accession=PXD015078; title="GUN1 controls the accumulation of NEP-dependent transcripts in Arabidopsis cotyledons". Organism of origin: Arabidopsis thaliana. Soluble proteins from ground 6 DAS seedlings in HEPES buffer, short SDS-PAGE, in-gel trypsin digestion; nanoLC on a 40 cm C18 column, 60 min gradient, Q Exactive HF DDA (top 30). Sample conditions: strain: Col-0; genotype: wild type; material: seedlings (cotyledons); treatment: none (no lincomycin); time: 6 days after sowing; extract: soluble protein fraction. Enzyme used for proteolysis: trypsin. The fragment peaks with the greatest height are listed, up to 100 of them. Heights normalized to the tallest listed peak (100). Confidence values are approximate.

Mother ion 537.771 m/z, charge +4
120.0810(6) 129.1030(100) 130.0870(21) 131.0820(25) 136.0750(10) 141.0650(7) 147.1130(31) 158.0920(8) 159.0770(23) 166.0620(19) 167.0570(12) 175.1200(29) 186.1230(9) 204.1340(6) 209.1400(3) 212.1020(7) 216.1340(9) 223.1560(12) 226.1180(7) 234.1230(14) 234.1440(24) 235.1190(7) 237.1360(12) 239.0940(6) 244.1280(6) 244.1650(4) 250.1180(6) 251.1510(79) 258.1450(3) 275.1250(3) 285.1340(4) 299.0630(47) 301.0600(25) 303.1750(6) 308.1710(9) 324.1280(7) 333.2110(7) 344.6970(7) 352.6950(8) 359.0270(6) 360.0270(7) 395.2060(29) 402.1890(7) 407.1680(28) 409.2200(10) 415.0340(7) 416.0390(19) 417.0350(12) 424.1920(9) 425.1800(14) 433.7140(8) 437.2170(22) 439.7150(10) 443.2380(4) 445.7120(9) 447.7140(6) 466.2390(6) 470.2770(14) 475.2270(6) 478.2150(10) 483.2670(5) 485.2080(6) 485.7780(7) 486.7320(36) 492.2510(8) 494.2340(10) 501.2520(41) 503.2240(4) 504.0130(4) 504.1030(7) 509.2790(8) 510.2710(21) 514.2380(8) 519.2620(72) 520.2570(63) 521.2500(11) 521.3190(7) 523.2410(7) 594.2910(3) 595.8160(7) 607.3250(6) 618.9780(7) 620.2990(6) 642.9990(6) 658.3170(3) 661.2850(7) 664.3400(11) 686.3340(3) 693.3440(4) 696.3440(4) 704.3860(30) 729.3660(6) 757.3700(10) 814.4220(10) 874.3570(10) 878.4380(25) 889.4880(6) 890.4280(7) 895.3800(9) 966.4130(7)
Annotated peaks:
120.0810 immonium F
129.1030 y1-H2O
130.0870 y1-NH3
131.0820 a2
141.0650 b2-H2O
147.1130 y1
159.0770 b2
212.1020 b3-H2O
216.1340 y2-H2O
234.1440 y2
333.2110 y3
352.6950 y6 2+
447.7140 b8 2+
470.2770 y4
607.3250 y5
620.2990 b6
696.3440 y12 2+
704.3860 y6
729.3660 a7
757.3700 b7
889.4880 y8
First choice: ASADKFHHM(ox)FAGKPHHVSK
Estimated probability: 99%
Formula: C96H142N30O25S | Theoretical neutral mass: 2147.0483 Da | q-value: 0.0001 | Neutral mass: 2147.055 Da | Order not shown by the fragments: A1-S2, A3-F6, M9-A11, G12-K13